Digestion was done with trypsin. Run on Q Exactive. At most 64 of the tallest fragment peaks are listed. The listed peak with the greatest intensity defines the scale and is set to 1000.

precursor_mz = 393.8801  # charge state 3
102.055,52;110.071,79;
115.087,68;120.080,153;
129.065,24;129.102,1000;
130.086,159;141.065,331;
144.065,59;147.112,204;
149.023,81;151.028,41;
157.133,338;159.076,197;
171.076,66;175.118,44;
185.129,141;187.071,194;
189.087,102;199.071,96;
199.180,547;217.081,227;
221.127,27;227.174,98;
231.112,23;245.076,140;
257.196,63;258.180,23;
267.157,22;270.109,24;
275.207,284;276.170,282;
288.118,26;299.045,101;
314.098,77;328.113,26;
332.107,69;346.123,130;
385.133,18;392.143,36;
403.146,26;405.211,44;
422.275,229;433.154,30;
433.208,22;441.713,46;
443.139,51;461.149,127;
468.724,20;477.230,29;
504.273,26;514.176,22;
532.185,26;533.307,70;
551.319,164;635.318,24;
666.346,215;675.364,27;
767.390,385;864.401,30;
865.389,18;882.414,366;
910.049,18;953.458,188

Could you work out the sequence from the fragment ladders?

The precursor ion at m/z 393.8801 carries charge 3+, so its neutral mass is 1178.618 Da.

y series, reading in from the C-terminus, initial value water plus a proton (19.018):
y1 147.112: +128.094 = K
y2 275.207: +128.095 = K
y3 422.275: +147.068 = F
y4 551.319: +129.044 = E
y5 666.346: +115.027 = D
y6 767.390: +101.044 = T
y7 882.414: +115.024 = D
y8 953.458: +71.044 = A
Taking the last y ion from MH+ leaves 226.17 = a mass that would fit L/I + L/I

Reading, N- to C-terminus: [226.17]ADTDEFKK (unresolved stretches are given as masses).

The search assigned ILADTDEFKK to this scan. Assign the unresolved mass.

226.17 = IL (calculated 226.168)
Peptide mass: 1178.618 Da (calculated).

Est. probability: 0.99
Labelled peaks: 147.112 (y1) | 275.207 (y2) | 422.275 (y3) | 551.319 (y4) | 666.346 (y5) | 767.390 (y6) | 882.414 (y7) | 441.713 (y7²⁺) | 953.458 (y8) | 477.230 (y8²⁺) | 227.174 (b2) | 129.102 (y1-H2O) | 130.086 (y1-NH3) | 257.196 (y2-H2O) | 258.180 (y2-NH3) | 533.307 (y4-H2O) | 267.157 (y4-H2O²⁺) | 864.401 (y7-H2O) | 865.389 (y7-NH3) | 468.724 (y8-NH3²⁺) | 199.180 (a2) | 157.133 (internal-LA-CO) | 159.076 (internal-AD-CO) | 185.129 (internal-LA) | 187.071 (internal-AD) | 189.087 (internal-DT-CO) | 199.071 (internal-DT-H2O) | 217.081 (internal-DT) | 245.076 (internal-DE) | 270.109 (internal-ADT-H2O) | 276.170 (internal-FK) | 288.118 (internal-ADT) | 314.098 (internal-DTD-H2O) | 328.113 (internal-TDE-H2O) | 332.107 (internal-DTD) | 346.123 (internal-TDE) | 392.143 (internal-DEF) | 403.146 (internal-ADTD) | 405.211 (internal-EFK) | 461.149 (internal-DTDE) | 102.055 (Imm-E) | 120.080 (Imm-F)